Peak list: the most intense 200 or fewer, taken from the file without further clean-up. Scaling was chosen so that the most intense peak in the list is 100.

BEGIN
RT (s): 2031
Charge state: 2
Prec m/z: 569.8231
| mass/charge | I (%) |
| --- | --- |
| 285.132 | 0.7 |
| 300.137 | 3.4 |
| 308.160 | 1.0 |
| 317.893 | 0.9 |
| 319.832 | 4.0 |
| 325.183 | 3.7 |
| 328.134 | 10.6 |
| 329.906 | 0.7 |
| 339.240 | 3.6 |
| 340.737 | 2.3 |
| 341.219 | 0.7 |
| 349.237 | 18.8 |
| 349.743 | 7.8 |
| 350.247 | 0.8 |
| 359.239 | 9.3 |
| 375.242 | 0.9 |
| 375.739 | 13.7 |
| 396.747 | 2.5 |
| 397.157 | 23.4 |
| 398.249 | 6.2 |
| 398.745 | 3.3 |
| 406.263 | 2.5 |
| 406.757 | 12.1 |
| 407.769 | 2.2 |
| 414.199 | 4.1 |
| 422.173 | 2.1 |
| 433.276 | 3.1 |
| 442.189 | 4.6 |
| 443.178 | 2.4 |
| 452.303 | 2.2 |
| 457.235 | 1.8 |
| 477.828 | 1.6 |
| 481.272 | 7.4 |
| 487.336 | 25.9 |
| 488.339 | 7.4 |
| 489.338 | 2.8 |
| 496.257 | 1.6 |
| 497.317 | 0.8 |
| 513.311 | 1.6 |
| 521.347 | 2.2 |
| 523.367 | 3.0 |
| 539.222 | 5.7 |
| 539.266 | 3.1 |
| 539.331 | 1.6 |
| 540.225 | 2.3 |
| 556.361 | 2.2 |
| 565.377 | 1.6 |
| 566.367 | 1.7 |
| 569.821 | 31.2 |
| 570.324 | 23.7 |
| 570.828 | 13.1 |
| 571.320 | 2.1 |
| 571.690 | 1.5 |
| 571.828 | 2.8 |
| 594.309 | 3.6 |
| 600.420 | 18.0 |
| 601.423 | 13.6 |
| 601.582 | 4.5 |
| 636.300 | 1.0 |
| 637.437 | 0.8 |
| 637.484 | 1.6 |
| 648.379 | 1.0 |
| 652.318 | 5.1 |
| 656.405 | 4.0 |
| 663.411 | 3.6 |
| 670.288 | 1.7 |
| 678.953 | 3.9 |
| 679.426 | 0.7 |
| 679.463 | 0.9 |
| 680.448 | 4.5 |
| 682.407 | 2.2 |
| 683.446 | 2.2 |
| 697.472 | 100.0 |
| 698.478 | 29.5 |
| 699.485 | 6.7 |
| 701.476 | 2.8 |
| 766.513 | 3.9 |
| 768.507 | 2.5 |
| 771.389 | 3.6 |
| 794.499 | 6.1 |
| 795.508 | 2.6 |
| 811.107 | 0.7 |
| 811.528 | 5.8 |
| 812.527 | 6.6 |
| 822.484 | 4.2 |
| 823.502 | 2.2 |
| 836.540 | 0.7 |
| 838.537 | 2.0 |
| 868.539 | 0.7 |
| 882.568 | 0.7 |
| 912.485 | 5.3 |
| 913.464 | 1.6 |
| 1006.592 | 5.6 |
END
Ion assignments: 359.239 y3; 487.336 y4; 600.420 y5; 697.472 y6; 349.237 y6²⁺; 811.528 y7; 406.263 y7²⁺; 882.568 y8; 328.134 b3; 539.222 b5; 652.318 b6; 680.448 y6-NH3; 794.499 y7-NH3; 433.276 y8-NH3²⁺; 300.137 a3; 569.821 precursor²⁺; 339.240 int. PIK; 488.339 y4 isotope; 489.338 y4 2nd isotope; 540.225 b5 isotope; 570.324 precursor²⁺ isotope; 570.828 precursor²⁺ 2nd isotope; 601.423 y5 isotope; 698.478 y6 isotope; 699.485 y6 2nd isotope; 795.508 y7-NH3 isotope
Candidate sequences: {"C(pyrocam)IANPIKLAR": "moderate, 65%", "other": "very weak, 35%"}
Measured neutral mass: 1137.632 Da

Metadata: Sample from Ovis aries. Proteomic profiling of biodegradable small-diameter tissue-engineered vascular grafts explanted from the sheep carotid artery after long-term implantation, to find molecular signatures of graft remodelling or failure. Grafts are compared with intact contralateral carotid arteries from the same animals. The peptides come from proteins digested with trypsin. Acquisition was done on timsTOF Pro.